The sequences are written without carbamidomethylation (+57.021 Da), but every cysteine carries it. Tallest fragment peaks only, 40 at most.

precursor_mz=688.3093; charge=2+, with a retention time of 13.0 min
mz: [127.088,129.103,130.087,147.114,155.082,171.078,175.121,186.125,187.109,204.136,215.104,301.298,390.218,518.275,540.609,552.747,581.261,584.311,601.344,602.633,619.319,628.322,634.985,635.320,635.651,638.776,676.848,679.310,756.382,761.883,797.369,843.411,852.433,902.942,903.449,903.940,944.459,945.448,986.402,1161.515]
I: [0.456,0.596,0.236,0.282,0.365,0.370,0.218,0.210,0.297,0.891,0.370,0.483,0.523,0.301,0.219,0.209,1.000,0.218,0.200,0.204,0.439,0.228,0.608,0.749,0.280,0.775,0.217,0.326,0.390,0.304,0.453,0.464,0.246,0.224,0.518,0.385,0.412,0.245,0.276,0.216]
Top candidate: VDGCTSHTGAWGK 99%
Formula: C57H86N18O20S
Share of listed intensity explained: 53%
Bond coverage: 11 of 12
Organism: Homo sapiens
Measured neutral mass: 1374.604 Da
Fragment assignments:
y1+: 147.114
y2+: 204.136
y3+: 390.218
y5+: 518.275
y6+: 619.319
y7+: 756.382
y8+: 843.411
y9+: 944.459
y10++: 552.747
y11+: 1161.515
y11++: 581.261
y12++: 638.776
b2+: 215.104
b10+: 986.402
y1-H2O+: 129.103
y1-NH3+: 130.087
y2-H2O+: 186.125
a2+: 187.109
prec-H2O++: 679.310

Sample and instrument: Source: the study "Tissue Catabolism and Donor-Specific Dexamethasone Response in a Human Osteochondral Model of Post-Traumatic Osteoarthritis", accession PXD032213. Species: Homo sapiens. Proteins were proteolysed with trypsin. Setup: Q Exactive HF-X, HCD.